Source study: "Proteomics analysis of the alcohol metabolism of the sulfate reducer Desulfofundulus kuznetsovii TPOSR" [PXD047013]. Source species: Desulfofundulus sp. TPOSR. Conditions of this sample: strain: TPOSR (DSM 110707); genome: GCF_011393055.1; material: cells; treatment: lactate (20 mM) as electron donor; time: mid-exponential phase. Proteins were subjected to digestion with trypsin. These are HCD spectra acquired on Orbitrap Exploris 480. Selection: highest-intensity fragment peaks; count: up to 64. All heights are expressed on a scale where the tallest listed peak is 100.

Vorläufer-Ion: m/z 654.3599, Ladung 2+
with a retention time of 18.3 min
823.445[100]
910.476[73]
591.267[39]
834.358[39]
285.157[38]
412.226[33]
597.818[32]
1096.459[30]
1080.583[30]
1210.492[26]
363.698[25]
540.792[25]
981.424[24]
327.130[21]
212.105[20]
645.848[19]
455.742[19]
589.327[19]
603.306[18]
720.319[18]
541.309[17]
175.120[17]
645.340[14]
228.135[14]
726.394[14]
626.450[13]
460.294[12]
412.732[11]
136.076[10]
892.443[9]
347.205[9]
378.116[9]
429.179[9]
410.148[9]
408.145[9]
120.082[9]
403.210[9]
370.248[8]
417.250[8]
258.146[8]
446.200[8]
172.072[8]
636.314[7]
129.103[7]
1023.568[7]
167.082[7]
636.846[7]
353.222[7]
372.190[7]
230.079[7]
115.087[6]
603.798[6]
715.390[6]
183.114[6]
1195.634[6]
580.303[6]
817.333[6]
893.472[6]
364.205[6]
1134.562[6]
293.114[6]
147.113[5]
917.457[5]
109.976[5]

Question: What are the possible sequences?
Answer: {"INGLSPHEITAR": "confident, 99%"}

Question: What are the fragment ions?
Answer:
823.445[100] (y7)
910.476[73] (y8)
591.267[39] (?)
834.358[39] (?)
285.157[38] (b3)
412.226[33] (y7²⁺)
597.818[32] (y11²⁺)
1096.459[30] (?)
1080.583[30] (y10)
1210.492[26] (?)
363.698[25] (y6²⁺)
540.792[25] (y10²⁺)
981.424[24] (?)
327.130[21] (?)
212.105[20] (?)
645.848[19] (precursor-NH3²⁺)
455.742[19] (y8²⁺)
589.327[19] (y5)
603.306[18] (?)
720.319[18] (?)
541.309[17] (?)
175.120[17] (y1)
645.340[14] (?)
228.135[14] (b2)
726.394[14] (y6)
626.450[13] (?)
460.294[12] (y4)
412.732[11] (?)
136.076[10] (?)
892.443[9] (?)
347.205[9] (y3)
378.116[9] (?)
429.179[9] (?)
410.148[9] (?)
408.145[9] (?)
120.082[9] (?)
403.210[9] (?)
370.248[8] (?)
417.250[8] (?)
258.146[8] (GLS internal)
446.200[8] (?)
172.072[8] (NG internal)
636.314[7] (?)
129.103[7] (?)
1023.568[7] (y9)
167.082[7] (?)
636.846[7] (?)
353.222[7] (?)
372.190[7] (NGLS internal)
230.079[7] (?)
115.087[6] (?)
603.798[6] (?)
715.390[6] (?)
183.114[6] (?)
1195.634[6] (?)
580.303[6] (?)
817.333[6] (?)
893.472[6] (?)
364.205[6] (?)
1134.562[6] (?)
293.114[6] (?)
147.113[5] (?)
917.457[5] (?)
109.976[5] (?)

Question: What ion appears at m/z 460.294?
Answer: That's y4 at m/z 460.294, in other words the last 4 residues (ITAR), charge 1+.

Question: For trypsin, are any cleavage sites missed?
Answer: Count: 0.

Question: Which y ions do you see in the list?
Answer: y1, y3, y4, y5, y6, y7, y8, y9, y10 and y11.